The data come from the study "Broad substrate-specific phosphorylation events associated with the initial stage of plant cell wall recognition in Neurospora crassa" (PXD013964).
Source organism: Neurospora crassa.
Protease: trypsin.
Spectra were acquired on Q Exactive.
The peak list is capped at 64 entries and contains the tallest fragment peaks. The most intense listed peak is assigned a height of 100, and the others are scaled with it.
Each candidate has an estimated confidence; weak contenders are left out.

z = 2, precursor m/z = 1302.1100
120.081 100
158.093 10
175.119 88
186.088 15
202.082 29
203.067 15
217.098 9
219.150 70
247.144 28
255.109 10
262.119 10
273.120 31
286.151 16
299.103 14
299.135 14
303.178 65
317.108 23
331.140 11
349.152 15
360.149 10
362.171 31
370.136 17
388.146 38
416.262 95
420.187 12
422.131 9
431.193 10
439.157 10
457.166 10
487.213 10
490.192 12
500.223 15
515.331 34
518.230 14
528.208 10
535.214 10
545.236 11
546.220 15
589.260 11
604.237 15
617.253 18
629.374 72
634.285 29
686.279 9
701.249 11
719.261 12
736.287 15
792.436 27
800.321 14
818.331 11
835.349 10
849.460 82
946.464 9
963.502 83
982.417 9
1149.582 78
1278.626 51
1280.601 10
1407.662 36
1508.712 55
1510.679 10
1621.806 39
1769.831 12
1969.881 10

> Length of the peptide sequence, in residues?
Residues: 22.

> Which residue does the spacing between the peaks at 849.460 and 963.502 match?
Observed 114.042, residue mass 114.043, matched to asparagine (N).

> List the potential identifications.
FVDSNASNFLTEEWNGYNVLQR
Probability correct: 99%
Lower-ranked matches: -

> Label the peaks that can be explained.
{"y1": 175.119, "y2": 303.178, "y3": 416.262, "y4": 515.331, "y5": 629.374, "y6": 792.436, "y7": 849.460, "y8": 963.502, "y9": 1149.582, "y10": 1278.626, "y11": 1407.662, "y12": 1508.712, "y13": 1621.806, "b2": 247.144, "b3": 362.171, "b6": 634.285, "y1-17": 158.093, "y2-17": 286.151, "b4-18": 431.193, "b5-18": 545.236, "b5-17": 546.220, "b6-17": 617.253, "b8-17": 818.331, "a2": 219.150, "internal-NA": 186.088, "internal-SN": 202.082, "internal-DS": 203.067, "internal-SNA-18": 255.109, "internal-NF": 262.119, "internal-SNA": 273.120, "internal-DSN": 317.108, "internal-SNF-18": 331.140, "internal-SNF": 349.152, "internal-SNAS": 360.149, "internal-DSNA": 388.146, "internal-ASNF": 420.187, "immonium F": 120.081}